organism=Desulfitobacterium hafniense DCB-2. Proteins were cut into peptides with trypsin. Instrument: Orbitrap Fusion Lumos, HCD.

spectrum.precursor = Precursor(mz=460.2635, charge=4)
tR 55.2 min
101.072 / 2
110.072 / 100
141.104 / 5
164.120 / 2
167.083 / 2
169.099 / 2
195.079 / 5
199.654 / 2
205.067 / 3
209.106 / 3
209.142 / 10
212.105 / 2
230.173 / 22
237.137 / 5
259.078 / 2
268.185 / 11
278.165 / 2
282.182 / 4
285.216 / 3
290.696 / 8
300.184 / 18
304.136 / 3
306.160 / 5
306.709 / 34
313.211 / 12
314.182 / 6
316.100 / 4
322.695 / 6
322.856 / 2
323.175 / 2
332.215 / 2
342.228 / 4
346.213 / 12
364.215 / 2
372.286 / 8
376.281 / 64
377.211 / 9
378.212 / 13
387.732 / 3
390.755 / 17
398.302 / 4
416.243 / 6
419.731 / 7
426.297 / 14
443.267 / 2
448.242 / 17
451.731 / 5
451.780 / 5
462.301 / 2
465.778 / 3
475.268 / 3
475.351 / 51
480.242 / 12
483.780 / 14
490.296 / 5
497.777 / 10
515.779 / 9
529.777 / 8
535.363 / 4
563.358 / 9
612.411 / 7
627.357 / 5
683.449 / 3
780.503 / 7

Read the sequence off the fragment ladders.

The 4+ precursor ion, m/z 460.2635, has neutral mass 1837.025 Da.

y ladder (C-terminus first), start = water + proton (19.018):
y1 376.281: +357.263 = K(+229.16)
y2 475.351: +99.070 = V
y3 612.411: +137.060 = H
y4 683.449: +71.038 = A
y5 780.503: +97.054 = P
The last y ion falls 1057.53 short of MH+, which corresponds to a stretch that the mass alone does not identify

The b ladder begins at 1.007 (a proton) and is read from the N-terminus:
b1 377.211: +376.204 = M(+15.99) with the terminal +229.16
b2 490.296: +113.085 = L/I
b3 627.357: +137.061 = H

Across the two ladders, b 627.357 to the complement of y 780.503: 431.18 = a stretch that the mass alone does not identify

Result: [TMT6plex]-M[Oxidation]LH<gap 431.18>PAHVK[TMT6plex], incomplete where a mass is shown. I and L are not distinguished.

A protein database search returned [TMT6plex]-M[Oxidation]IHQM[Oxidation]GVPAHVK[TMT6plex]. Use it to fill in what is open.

QM[Oxidation]GV weighs 431.184, for the gap of 431.18.
Peptide mass: 1837.011 Da (calculated).

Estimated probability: 99%
Explained peaks: 376.281 = y(1) | 475.351 = y(2) | 612.411 = y(3) | 306.709 = y(3)++ | 683.449 = y(4) | 342.228 = y(4)++ | 780.503 = y(5) | 390.755 = y(5)++ | 377.211 = b(1) | 490.296 = b(2) | 627.357 = b(3) | 314.182 = b(3)++ | 378.212 = b(4)++ | 451.731 = b(5)++ | 480.242 = b(6)++ | 529.777 = b(7)++ | 426.297 = b(2)-CH4SO | 563.358 = b(3)-CH4SO | 462.301 = a(2) | 141.104 = internal PA-CO | 169.099 = internal PA | 205.067 = internal M[Oxidation]G | 209.106 = internal AH | 209.142 = internal HV-CO | 237.137 = internal HV | 304.136 = internal M[Oxidation]GV | 306.160 = internal PAH | 101.072 = imm Q | 110.072 = imm H | 230.173 = cleaved tag